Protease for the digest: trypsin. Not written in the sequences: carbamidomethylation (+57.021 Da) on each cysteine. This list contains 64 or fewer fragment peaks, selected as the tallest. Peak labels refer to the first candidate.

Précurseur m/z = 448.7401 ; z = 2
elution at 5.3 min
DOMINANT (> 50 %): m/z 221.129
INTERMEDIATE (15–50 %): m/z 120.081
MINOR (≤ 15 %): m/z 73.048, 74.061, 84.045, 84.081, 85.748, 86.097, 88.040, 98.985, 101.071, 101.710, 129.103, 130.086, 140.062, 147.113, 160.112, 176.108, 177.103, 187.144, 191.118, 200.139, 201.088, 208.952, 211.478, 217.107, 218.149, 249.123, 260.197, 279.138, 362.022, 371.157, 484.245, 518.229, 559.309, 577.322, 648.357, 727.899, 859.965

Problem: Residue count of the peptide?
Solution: Number of residues: 8.

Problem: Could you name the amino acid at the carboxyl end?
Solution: Residue: lysine (K).

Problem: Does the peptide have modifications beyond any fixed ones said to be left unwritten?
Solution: No, none to report.

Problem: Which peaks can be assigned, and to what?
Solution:
147.113  y1
260.197  y2
577.322  y5
648.357  y6
249.123  b2
129.103  y1-H2O
130.086  y1-NH3
559.309  y5-H2O
518.229  b5-H2O
74.061  a1
221.129  a2
201.088  int(AE)
84.045  immonium E-H2O
84.081  immonium K-NH3
86.097  immonium L/I
120.081  immonium F

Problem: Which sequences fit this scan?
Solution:
1) TFAESTIK [0.95]

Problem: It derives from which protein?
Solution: Cag pathogenicity island protein Z (NCTC13094_00156, A0A2A6UIL3, Helicobacter pylori), residues 89 to 96; it is shared, with other genes numbering 18.

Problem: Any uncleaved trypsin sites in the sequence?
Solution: The peptide contains none.